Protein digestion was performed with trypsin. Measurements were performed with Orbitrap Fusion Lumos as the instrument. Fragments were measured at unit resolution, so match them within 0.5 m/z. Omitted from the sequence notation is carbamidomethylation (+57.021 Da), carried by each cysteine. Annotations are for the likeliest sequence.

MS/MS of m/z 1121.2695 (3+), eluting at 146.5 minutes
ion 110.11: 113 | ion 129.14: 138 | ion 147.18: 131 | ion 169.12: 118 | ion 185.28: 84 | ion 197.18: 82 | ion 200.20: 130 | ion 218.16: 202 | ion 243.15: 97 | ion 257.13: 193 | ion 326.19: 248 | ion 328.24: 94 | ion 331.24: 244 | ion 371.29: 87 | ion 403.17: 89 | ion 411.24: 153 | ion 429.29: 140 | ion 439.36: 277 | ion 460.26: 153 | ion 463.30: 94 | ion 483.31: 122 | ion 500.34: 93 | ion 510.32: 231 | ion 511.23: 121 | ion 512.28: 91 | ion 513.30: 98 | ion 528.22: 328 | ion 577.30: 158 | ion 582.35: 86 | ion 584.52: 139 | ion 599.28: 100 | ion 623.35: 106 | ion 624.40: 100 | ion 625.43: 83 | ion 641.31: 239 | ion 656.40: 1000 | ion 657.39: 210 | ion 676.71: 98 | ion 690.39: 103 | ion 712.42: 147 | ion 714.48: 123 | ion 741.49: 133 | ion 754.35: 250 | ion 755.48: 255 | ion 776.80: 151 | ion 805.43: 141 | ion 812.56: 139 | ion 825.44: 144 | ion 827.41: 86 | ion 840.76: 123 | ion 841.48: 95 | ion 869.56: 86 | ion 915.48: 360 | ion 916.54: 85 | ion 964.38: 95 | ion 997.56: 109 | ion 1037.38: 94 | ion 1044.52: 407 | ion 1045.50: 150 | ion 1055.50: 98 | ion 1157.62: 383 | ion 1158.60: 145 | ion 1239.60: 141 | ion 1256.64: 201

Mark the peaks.
147.18 y1 +K
218.16 y2 +A
331.24 y3 +L
460.26 y4 +E
656.40 y6 +PV
755.48 y7 +V
915.48 y8 +C
1044.52 y9 +E
1157.62 y10 +L
1256.64 y11 +V
429.29 b5
528.22 b6 +V
641.31 b7 +L
754.35 b8 +L
1055.50 b11 +DDA
1239.60 b13 +LA
776.80 b16 2+ +LEA
812.56 b17 2+ +A
411.24 b5-H2O
623.35 b7-H2O
657.39 y6 M+1
916.54 y8 M+1
1045.50 y9 M+1
1158.60 y10 M+1

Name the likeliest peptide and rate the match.
GDAGQVLLDDALALEAAGAQLLVLECVPVELAK, near certain, 99%

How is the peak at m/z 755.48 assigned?
Ion: y7. m/z: 755.48. Corresponds to the last 7 residues (VPVELAK), charge 1+.

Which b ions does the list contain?
b5, b6, b7, b8, b11, b13, b16 and b17.

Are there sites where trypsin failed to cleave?
Zero missed sites.